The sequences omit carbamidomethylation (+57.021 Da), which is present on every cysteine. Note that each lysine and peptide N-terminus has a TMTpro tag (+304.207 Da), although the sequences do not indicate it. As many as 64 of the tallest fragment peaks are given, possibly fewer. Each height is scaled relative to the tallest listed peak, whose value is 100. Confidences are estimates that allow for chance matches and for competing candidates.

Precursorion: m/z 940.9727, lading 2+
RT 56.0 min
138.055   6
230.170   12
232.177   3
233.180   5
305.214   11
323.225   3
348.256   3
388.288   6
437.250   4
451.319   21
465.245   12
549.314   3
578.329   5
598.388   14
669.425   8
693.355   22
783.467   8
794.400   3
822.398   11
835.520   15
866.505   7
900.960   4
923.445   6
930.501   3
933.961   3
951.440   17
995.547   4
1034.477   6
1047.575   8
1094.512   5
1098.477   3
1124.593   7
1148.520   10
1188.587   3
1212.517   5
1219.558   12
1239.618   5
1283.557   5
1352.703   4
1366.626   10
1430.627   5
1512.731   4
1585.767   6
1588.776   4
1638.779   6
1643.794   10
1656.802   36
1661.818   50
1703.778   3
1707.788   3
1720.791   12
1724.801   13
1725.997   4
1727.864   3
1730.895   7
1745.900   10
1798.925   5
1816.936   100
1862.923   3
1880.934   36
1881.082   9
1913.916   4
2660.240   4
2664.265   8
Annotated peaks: y1 451.319 | y2 598.388 | y3 669.425 | y4 783.467 | y5 930.501 | y7 1188.587 | b1 465.245 | b2 578.329 | b3 693.355 | b4 822.398 | b5 951.440 | b6 1098.477 | b7 1212.517 | b8 1283.557 | b9 1430.627 | y5-CH4SO 866.505 | y6-CH4SO 995.547 | y7-CH4SO 1124.593 | y8-CH4SO 1239.618 | y9-CH4SO 1352.703 | b6-CH4SO 1034.477 | b7-CH4SO 1148.520 | b8-CH4SO 1219.558 | b9-CH4SO 1366.626 | a1 437.250 | a4 794.400 | a5 923.445 | prec 1880.934 | cleaved tag 305.214
Peptide: CLDEEM(ox)NAFK (99%)
Cleavages seen: 9 of 9
From protein: Septin (Septin6, A0A8I6AA08)
Position in protein: 388-397
Species: Rattus norvegicus
Precursor neutral mass: 1879.931 Da
Residues whose order the peaks leave open: none

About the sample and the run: organism=Rattus norvegicus. The sample: material: hippocampus; time: young adult (8 weeks old at start); tmt mix: ethanol gavage and water gavage rats; fraction: 18. The protein sample was treated with trypsin for digestion. Note that the instrument was Q Exactive HF.